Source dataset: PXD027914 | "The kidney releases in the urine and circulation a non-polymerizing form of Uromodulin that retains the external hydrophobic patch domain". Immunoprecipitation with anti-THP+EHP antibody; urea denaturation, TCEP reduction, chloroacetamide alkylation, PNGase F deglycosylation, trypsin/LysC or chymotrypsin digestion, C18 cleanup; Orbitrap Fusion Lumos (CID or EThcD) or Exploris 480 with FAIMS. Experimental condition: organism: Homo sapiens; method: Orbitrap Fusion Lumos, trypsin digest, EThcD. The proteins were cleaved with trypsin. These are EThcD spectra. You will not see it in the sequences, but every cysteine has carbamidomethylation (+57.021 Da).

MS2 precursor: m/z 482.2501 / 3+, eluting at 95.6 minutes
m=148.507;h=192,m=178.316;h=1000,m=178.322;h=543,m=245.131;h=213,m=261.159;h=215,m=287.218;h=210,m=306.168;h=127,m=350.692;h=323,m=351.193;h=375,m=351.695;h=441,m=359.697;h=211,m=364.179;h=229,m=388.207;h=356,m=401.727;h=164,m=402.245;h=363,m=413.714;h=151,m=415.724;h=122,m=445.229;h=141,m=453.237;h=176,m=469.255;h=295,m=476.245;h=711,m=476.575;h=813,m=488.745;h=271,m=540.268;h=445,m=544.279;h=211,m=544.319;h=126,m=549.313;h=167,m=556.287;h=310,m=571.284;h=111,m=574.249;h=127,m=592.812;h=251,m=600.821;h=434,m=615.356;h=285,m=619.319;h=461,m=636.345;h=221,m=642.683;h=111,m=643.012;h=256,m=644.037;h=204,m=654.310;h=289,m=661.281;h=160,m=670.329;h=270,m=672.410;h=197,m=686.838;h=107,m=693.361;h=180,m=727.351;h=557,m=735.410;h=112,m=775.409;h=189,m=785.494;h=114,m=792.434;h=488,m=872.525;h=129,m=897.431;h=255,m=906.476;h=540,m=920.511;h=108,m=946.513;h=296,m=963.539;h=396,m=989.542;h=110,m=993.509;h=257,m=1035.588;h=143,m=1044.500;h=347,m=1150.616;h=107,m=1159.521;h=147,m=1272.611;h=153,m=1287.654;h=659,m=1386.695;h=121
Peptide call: RLDFSVGNSFFR - 0.99
Mods: none | Precursor mass error: +1.8 ppm | Bonds covered: 11 of 11 | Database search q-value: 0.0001 | Residues the ladder does not order: none
Assigned peaks:
m=148.507;h=192 ?,m=178.316;h=1000 ?,m=178.322;h=543 ?,m=245.131;h=213 ?,m=261.159;h=215 ?,m=287.218;h=210 c2,m=306.168;h=127 z2,m=350.692;h=323 b6-H2O^2,m=351.193;h=375 ?,m=351.695;h=441 ?,m=359.697;h=211 b6^2,m=364.179;h=229 y6^2,m=388.207;h=356 b7^2,m=401.727;h=164 ?,m=402.245;h=363 c3,m=413.714;h=151 y7^2,m=415.724;h=122 ?,m=445.229;h=141 b8^2,m=453.237;h=176 z3,m=469.255;h=295 y3,m=476.245;h=711 p-H2O^3,m=476.575;h=813 p-NH3^3,m=488.745;h=271 b9^2,m=540.268;h=445 z4,m=544.279;h=211 ?,m=544.319;h=126 ?,m=549.313;h=167 c4,m=556.287;h=310 y4,m=571.284;h=111 ?,m=574.249;h=127 ?,m=592.812;h=251 ?,m=600.821;h=434 ?,m=615.356;h=285 ?,m=619.319;h=461 b5,m=636.345;h=221 c5,m=642.683;h=111 ?,m=643.012;h=256 ?,m=644.037;h=204 ?,m=654.310;h=289 z5,m=661.281;h=160 ?,m=670.329;h=270 y5,m=672.410;h=197 ?,m=686.838;h=107 ?,m=693.361;h=180 ?,m=727.351;h=557 y6,m=735.410;h=112 c6,m=775.409;h=189 b7,m=785.494;h=114 ?,m=792.434;h=488 c7,m=872.525;h=129 ?,m=897.431;h=255 z8,m=906.476;h=540 c8,m=920.511;h=108 ?,m=946.513;h=296 ?,m=963.539;h=396 ?,m=989.542;h=110 ?,m=993.509;h=257 c9,m=1035.588;h=143 ?,m=1044.500;h=347 z9,m=1150.616;h=107 ?,m=1159.521;h=147 z10,m=1272.611;h=153 z11,m=1287.654;h=659 c11,m=1386.695;h=121 ?